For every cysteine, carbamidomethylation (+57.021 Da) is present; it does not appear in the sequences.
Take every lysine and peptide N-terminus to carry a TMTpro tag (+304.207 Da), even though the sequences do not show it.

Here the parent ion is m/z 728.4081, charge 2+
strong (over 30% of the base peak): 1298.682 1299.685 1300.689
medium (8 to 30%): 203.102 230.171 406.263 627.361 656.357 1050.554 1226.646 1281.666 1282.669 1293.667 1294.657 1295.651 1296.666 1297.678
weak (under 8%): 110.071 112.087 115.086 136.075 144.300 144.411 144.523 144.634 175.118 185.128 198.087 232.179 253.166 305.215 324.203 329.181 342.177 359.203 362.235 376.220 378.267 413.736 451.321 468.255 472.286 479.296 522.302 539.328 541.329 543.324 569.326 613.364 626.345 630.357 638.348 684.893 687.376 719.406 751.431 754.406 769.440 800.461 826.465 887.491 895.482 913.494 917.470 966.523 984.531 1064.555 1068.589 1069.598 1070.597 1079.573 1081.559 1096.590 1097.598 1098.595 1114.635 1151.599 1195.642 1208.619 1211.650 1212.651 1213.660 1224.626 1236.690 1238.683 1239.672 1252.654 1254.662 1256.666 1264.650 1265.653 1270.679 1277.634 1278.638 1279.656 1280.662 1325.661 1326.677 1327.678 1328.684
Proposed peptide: TYSLGSALRPS, confident, 99%
Calculated mass: 1454.8054 Da; Share of listed intensity explained: 22%; Bonds covered: 9 of 10; Protein match: Vimentin (VIM, P08670); Neutral mass: 1454.802 Da; Cleavage: one end was not made by the enzyme
Interpreted peaks: 112.09 (imm R-NH3), 136.08 (imm Y), 203.10 (y2), 305.22 (intact tag), 329.18 (int(LGSA)), 342.18 (y3-NH3), 359.20 (y3), 378.27 (a1), 406.26 (b1), 472.29 (y4), 541.33 (a2), 543.32 (y5), 569.33 (b2), 627.36 (b9++), 630.36 (y6), 638.35 (b3-H2O), 656.36 (b3), 687.38 (y7), 719.41 (p-H2O++), 751.43 (b4-H2O), 769.44 (b4), 800.46 (y8), 826.47 (b5), 887.49 (y9), 895.48 (b6-H2O), 913.49 (b6), 966.52 (b7-H2O), 984.53 (b7), 1050.55 (y10), 1236.69 (b9-NH3)

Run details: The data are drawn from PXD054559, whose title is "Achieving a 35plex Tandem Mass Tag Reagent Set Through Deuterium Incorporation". The sample derives from Homo sapiens. Sample details: material: cells. Peptides were generated by digestion with trypsin. Peptides were fragmented with HCD.